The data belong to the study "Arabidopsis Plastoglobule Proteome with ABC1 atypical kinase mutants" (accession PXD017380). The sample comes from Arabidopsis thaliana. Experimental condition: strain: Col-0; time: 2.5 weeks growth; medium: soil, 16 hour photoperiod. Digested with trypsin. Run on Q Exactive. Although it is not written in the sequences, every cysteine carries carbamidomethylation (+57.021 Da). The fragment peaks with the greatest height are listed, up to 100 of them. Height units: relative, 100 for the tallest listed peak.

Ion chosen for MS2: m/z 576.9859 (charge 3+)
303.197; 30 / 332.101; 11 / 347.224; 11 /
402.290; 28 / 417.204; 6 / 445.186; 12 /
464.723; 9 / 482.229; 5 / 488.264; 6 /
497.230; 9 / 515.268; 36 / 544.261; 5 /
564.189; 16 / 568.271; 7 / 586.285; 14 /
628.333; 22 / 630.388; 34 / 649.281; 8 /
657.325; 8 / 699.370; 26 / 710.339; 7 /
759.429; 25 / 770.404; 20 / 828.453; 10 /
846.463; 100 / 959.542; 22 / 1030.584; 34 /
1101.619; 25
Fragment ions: 497.230 = b5-H2O+; 628.333 = b6+; 630.388 = y5+; 699.370 = b7+; 759.429 = y6+; 770.404 = b8+; 828.453 = y7-H2O+; 846.463 = y7+; 959.542 = y8+; 1030.584 = y9+; 1101.619 = y10+
Proposed sequence: ALDSQIAALSEDIVK(fo)K (40%); alternatively anything else (60%)
Measured neutral mass: 1727.936 Da